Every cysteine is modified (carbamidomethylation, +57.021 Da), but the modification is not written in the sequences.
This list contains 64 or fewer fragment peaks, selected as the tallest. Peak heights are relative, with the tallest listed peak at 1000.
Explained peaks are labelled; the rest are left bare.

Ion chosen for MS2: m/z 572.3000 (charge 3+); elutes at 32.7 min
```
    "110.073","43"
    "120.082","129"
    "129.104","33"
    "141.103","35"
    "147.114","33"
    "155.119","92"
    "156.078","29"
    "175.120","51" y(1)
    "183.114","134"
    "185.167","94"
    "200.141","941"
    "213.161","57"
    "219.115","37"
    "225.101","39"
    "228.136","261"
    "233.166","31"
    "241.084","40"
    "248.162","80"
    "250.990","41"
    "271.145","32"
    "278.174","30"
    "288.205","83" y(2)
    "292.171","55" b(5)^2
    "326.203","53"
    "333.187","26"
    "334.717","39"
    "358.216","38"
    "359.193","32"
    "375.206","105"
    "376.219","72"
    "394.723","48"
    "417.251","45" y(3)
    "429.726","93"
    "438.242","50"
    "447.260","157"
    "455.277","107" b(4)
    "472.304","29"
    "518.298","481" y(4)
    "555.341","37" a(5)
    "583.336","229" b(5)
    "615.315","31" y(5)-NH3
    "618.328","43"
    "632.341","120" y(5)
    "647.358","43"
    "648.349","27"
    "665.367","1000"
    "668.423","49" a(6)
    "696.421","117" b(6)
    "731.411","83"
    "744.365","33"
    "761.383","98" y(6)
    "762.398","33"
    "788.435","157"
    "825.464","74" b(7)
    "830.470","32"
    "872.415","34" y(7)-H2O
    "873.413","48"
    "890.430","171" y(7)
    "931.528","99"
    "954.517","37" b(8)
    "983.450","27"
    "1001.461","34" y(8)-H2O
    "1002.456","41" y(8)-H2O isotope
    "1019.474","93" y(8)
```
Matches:
1) ARVQQLEEENTELR - near certain
Chemical formula: C70H119N23O27
Explained intensity: 30%
Cleavages seen: 10 of 13
Protein: Rab11 family-interacting protein 4 (RAB11FIP4, Q86YS3)
Protein positions: 424-437
Measured neutral mass: 1713.878 Da
Residues whose order the peaks leave open: A1-Q4

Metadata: The sample was taken from Homo sapiens. Spectra were acquired by HCD fragmentation.